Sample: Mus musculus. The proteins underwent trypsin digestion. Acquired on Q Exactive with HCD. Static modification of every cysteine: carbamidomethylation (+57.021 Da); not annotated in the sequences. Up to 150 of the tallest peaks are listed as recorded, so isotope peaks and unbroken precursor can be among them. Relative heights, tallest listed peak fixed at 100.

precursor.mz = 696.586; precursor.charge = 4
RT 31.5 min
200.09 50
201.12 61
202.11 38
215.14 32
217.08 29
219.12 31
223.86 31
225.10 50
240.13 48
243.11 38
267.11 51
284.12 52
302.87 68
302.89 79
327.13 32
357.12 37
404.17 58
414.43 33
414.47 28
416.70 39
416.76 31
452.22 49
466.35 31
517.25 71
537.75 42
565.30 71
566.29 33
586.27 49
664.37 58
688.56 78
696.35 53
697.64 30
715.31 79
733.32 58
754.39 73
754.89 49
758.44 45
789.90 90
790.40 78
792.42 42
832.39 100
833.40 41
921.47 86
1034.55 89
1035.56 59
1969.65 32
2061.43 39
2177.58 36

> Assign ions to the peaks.
452.22  y4
565.30  y5
664.37  y6
792.42  y7
921.47  y8
1034.55  y9
754.39  y13++
789.90  y14++
267.11  b2
404.17  b3
517.25  b4
733.32  b6
832.39  b7
416.70  b7++
537.75  b9++
586.27  b5-H2O
715.31  b6-H2O
201.12  int(LS)
217.08  int(SE)
243.11  int(QN)
754.89  y13++ 13C
790.40  y14++ 13C
833.40  b7 13C
1035.56  y9 13C

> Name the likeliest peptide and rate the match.
EHHLSEVQNMASEEKLEQVLSSMK (confidence 99%)

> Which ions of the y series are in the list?
y4, y5, y6, y7, y8, y9, y13 and y14.

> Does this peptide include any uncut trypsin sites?
1 skipped, after K15.

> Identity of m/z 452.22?
The identity of the m/z 452.22 peak is y4: the last 4 residues (SSMK), charge 1+.

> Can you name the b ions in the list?
b2, b3, b4, b6, b7 and b9.